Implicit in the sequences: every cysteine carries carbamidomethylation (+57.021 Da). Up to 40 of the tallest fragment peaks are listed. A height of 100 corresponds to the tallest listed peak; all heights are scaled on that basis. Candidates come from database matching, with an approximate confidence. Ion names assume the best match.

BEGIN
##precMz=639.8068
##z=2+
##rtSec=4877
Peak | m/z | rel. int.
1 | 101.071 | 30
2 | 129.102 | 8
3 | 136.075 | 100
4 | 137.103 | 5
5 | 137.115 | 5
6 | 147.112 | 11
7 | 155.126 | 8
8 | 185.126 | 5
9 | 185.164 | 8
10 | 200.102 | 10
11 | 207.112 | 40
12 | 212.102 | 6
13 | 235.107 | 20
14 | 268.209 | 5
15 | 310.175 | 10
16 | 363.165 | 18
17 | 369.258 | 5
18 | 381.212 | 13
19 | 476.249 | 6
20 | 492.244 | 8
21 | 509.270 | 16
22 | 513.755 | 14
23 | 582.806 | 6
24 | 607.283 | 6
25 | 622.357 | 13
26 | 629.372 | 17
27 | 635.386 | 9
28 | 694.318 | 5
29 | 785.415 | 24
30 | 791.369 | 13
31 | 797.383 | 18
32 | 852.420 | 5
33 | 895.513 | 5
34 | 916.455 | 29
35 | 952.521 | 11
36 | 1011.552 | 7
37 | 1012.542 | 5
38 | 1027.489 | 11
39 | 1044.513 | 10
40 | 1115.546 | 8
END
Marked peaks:
y(1) 147.112
y(2) 310.175
y(3) 381.212
y(4) 509.270
y(5) 622.357
y(6) 785.415
y(7) 916.455
y(8) 1044.513
y(9) 1115.546
b(2) 235.107
b(3) 363.165
y(1)-H2O 129.102
y(4)-NH3 492.244
y(8)-NH3 1027.489
a(2) 207.112
internal AQ 200.102
internal YIQA 476.249
Q immonium 101.071
Y immonium 136.075
Hits:
- YAQMYIQAYK (90%)
Mods: none
Formula: C60H87N13O16S
Monoisotopic mass: 1277.6114 Da
Matched intensity: 69%
Backbone bonds with an ion: 9 of 9
Protein: Cell migration-inducing and hyaluronan-binding protein (CEMIP, Q8WUJ3)
Position in protein: 1001-1010
Taxon: Homo sapiens

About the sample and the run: Sample from Homo sapiens. Sample details: material: cultured cells; method: SILAC triplex (light, medium, heavy), Q Exactive HCD DDA; mixed cell types: embryonic stem cells, embryonic stem cell-derived MSC, bone marrow-derived MSC; extract: chromatin-bound protein fraction; fraction: 11. These are HCD spectra.